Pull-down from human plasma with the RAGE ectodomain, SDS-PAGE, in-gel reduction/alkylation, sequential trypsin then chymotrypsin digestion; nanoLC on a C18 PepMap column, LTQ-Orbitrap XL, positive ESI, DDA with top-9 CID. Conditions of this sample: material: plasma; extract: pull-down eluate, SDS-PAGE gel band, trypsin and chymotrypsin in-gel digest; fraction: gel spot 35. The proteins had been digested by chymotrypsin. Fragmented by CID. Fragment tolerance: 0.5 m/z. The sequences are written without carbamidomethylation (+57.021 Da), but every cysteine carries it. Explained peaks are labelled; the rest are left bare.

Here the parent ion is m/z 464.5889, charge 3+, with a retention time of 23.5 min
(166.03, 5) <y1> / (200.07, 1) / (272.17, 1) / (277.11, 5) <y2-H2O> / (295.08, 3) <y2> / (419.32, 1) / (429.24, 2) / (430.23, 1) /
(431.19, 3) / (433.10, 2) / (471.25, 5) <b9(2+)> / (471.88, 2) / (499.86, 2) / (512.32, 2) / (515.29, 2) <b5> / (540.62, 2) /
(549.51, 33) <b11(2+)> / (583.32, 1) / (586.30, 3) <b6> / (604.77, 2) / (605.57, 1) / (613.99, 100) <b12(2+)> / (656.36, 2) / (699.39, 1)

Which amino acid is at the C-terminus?
Phenylalanine (F).

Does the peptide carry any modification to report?
Modifications to report: none.

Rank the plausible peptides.
KADTVAKVQGVEF
Est. probability: 0.99

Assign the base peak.
Ion b12(2+) is the peak at m/z 613.99: the first 12 residues (KADTVAKVQGVE), charge 2+.

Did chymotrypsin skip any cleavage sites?
None were missed.